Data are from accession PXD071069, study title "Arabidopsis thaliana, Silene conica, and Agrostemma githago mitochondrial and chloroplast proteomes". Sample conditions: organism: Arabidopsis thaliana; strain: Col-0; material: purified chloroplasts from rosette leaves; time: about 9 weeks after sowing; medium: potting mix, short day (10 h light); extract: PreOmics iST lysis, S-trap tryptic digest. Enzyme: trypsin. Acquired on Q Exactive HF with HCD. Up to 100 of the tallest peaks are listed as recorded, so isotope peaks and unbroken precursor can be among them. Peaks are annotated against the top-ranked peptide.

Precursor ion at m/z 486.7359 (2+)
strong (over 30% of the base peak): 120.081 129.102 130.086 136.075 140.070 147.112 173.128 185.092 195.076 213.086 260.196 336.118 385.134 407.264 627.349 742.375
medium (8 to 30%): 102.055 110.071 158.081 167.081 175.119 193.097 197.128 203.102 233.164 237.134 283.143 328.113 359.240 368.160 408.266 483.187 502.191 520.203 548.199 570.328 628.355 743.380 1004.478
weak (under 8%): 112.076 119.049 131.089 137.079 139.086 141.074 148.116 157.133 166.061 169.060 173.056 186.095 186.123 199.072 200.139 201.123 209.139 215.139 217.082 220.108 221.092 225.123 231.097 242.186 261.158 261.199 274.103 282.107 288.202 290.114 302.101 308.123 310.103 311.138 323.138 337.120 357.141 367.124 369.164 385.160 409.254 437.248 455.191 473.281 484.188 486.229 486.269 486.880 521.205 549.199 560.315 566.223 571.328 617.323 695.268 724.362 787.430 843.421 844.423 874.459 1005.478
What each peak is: 147.112: y1 +K | 260.196: y2 +I | 407.264: y3 +F | 570.328: y4 +Y | 627.349: y5 +G | 742.375: y6 +D | 843.421: y7 +T | 231.097: b2 +ET | 129.102: y1-H2O | 130.086: y1-NH3 | 242.186: y2-H2O | 724.362: y6-H2O | 213.086: b2-H2O | 328.113: b3-H2O | 385.134: b4-H2O | 548.199: b5-H2O | 695.268: b6-H2O | 102.055: a1 | 203.102: a2 | 173.056: int. DG | 193.097: int. GY-CO | 199.072: int. TD-H2O | 217.082: int. TD | 221.092: int. GY | 233.164: int. FI-CO | 261.158: int. FI | 274.103: int. TDG | 283.143: int. YF-CO | 311.138: int. YF | 336.118: int. DGY | 368.160: int. GYF | 483.187: int. DGYF | 120.081: imm F | 136.075: imm Y | 131.089: y1-NH3 M+1 | 137.079: imm Y M+1 | 148.116: y1 M+1 | 261.199: y2 M+1 | 337.120: int. DGY M+1 | 369.164: int. GYF M+1 | 408.266: y3 M+1 | 484.188: int. DGYF M+1 | 549.199: b5-H2O M+1 | 571.328: y4 M+1 | 628.355: y5 M+1 | 743.380: y6 M+1 | 844.423: y7 M+1
Best match: ETDGYFIK (99%)
PTMs: none
Matched intensity: 64%
Backbone bonds with an ion: 7 of 7
Neutral mass: 971.457 Da